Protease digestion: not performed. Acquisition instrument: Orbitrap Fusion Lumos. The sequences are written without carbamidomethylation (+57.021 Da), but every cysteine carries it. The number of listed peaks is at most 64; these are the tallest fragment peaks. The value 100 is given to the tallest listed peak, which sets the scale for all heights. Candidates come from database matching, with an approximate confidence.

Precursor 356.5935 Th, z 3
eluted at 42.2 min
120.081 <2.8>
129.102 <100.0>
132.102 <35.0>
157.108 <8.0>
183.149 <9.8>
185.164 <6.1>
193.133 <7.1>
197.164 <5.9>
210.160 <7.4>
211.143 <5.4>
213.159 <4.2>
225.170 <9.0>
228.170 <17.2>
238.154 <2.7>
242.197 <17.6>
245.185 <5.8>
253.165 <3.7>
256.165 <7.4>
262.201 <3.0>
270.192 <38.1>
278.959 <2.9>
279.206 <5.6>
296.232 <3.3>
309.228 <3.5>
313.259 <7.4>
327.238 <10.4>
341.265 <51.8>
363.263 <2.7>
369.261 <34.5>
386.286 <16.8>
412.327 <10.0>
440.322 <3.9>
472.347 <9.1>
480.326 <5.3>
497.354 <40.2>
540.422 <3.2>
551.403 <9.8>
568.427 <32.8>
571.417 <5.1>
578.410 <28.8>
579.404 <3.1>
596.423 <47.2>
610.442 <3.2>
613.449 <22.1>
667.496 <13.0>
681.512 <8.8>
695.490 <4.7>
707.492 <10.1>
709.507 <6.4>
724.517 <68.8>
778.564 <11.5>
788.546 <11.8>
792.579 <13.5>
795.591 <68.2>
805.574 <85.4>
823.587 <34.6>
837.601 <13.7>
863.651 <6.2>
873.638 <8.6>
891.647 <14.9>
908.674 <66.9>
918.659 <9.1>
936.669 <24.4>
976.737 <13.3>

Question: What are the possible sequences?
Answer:
1. RLVKVKVLL | almost certain, 99%

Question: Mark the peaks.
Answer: y1 (132.102), int. LV-CO (185.164), int. LV (213.159), int. VK (228.170), a2 (242.197), y2 (245.185), b2-NH3 (253.165), b2 (270.192), int. VKV (327.238), a3 (341.265), b3 (369.261), int. LVKV (440.322), y4 (472.347), b4-NH3 (480.326), b4 (497.354), a5 (568.427), y5 (571.417), b5-H2O (578.410), b5 (596.423), b6-NH3 (707.492), b6 (724.517), a7 (795.591), b7-H2O (805.574), b7 (823.587), a8 (908.674), b8-H2O (918.659), b8 (936.669)

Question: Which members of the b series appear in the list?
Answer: b2, b3, b4, b5, b6, b7 and b8.